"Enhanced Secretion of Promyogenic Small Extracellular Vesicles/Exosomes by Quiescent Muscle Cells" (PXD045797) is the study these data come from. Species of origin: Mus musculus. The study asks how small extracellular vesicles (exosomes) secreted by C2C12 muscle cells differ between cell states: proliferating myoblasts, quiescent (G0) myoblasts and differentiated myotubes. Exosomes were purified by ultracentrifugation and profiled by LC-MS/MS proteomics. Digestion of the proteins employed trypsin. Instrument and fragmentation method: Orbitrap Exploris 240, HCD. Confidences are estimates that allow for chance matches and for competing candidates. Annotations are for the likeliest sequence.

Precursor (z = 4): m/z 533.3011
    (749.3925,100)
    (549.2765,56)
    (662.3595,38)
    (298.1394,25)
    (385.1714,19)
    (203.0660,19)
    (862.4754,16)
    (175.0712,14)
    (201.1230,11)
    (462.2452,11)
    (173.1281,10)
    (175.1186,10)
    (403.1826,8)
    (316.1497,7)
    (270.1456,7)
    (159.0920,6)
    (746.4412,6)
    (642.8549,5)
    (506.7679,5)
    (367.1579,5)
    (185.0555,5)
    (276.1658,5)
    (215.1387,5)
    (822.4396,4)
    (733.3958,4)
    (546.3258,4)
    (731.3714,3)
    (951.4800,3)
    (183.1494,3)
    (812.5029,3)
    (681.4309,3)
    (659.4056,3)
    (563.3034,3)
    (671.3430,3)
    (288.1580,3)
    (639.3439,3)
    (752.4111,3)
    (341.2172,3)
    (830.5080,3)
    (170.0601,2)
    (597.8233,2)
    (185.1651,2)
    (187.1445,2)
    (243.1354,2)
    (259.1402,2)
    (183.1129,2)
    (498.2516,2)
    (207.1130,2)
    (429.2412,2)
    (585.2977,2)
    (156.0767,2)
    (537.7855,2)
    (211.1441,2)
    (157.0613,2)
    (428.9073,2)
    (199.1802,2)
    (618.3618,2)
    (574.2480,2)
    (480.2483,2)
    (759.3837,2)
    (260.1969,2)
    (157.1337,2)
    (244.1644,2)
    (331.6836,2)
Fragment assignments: {"y1+": 175.12, "y2-NH3+": 259.14, "y2+": 276.17, "y11+++": 428.91, "y11+++ isotope": 429.24, "y9++": 537.79, "y5+": 639.34, "y11++": 642.85, "b7+": 733.40}
Best candidate: SPQHILGLPIGQHIYLSTR - favoured, 65% / another sequence or form - outside chance, 35%
Neutral mass: 2129.175 Da